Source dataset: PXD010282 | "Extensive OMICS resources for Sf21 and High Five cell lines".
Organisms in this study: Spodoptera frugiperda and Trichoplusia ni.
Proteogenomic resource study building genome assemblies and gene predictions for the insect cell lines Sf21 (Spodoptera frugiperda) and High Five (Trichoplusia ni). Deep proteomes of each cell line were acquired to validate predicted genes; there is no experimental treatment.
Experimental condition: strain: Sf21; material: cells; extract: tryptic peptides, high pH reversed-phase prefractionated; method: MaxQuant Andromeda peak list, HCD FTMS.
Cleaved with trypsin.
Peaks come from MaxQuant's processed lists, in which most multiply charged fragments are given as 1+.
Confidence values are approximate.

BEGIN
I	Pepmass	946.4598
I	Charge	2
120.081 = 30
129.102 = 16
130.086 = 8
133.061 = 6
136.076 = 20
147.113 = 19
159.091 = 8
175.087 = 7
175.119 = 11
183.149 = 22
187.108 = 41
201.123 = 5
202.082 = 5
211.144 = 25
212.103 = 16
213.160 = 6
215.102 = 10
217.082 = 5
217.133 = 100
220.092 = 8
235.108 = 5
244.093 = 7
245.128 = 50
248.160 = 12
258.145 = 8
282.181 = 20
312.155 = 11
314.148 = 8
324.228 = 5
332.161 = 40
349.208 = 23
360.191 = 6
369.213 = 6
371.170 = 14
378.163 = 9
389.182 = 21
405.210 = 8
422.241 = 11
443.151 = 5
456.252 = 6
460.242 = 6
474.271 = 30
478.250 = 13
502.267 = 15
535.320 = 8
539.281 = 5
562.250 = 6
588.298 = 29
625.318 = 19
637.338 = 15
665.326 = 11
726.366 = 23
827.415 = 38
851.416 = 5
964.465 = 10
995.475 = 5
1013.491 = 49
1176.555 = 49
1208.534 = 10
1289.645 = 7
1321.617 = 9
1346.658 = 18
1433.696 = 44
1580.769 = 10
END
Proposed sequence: DVPFSGLYWTTFETTK, probability 0.99
Modified residues: none
Calculated mass: 1890.9040 Da
Precursor mass error: +0.6 ppm
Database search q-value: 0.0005
Precursor neutral mass: 1890.905 Da
Stretches of unproven order: D1-V2
Labelled peaks: 217.133 -> int. PF-CO | 245.128 -> int. PF | 1176.555 -> y9 | 1013.491 -> y8 | 1433.696 -> y12 | 187.108 -> a2 | 332.161 -> int. PFS | 827.415 -> y7 | 120.081 -> imm. F | 349.208 -> y3 | 726.366 -> y6 | 389.182 -> int. WTT | 136.076 -> imm. Y | 625.318 -> y5 | 147.113 -> y1 | 1346.658 -> y11 | 129.102 -> y1-H2O | 502.267 -> int. PFSGL | 371.170 -> int. WTT-H2O | 478.250 -> y4 | 248.160 -> y2 | 312.155 -> b3 | 665.326 -> y11-NH3²⁺ | 1580.769 -> y13 | 215.102 -> b2 | 378.163 -> int. TFE | 130.086 -> y1-NH3 | 258.145 -> int. SGL | 314.148 -> int. PFS-H2O | 405.210 -> int. FSGL | 159.091 -> imm. W | 1289.645 -> y10 | 460.242 -> y4-H2O | 995.475 -> y8-H2O | 235.108 -> int. FS